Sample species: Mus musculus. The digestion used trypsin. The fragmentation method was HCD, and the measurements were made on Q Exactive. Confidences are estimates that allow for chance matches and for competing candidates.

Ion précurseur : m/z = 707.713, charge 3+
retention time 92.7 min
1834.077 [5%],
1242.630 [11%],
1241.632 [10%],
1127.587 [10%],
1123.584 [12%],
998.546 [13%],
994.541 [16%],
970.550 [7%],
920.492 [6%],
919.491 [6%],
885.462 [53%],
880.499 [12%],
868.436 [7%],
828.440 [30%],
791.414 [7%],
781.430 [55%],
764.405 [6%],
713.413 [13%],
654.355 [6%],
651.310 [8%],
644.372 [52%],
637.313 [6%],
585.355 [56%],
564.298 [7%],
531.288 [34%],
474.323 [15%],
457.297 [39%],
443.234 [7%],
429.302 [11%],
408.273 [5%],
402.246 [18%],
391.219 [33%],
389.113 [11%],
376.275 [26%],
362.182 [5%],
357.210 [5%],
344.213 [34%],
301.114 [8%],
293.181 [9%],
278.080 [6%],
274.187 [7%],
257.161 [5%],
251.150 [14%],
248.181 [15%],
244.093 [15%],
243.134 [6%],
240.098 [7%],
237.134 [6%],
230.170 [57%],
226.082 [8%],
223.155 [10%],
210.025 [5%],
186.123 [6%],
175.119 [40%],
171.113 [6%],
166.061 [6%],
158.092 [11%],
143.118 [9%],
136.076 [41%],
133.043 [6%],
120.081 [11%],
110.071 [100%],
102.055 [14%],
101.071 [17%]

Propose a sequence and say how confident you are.
(+229.16)-NLQQDGLENVHLEQVR
Match probability: 0.99

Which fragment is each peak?
175.119 = y1 | 274.187 = y2 | 402.246 = y3 | 531.288 = y4 | 644.372 = y5 | 781.430 = y6 | 391.219 = y6(2+) | 880.499 = y7 | 994.541 = y8 | 1123.584 = y9 | 344.213 = b1 | 457.297 = b2 | 585.355 = b3 | 713.413 = b4 | 828.440 = b5 | 885.462 = b6 | 998.546 = b7 | 1127.587 = b8 | 1241.632 = b9 | 158.092 = y1-NH3 | 257.161 = y2-NH3 | 764.405 = y6-NH3 | 868.436 = b6-NH3 | 429.302 = a2 | 970.550 = a7 | 143.118 = GL-CO internal | 171.113 = GL internal | 223.155 = HL-CO internal | 237.134 = VH internal | 243.134 = LE internal | 244.093 = QD internal | 251.150 = HL internal | 301.114 = QDG internal | 101.071 = Q immonium | 102.055 = E immonium | 110.071 = H immonium | 230.170 = cleaved tag | 1242.630 = b9 M+1

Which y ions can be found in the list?
y1, y2, y3, y4, y5, y6, y7, y8 and y9.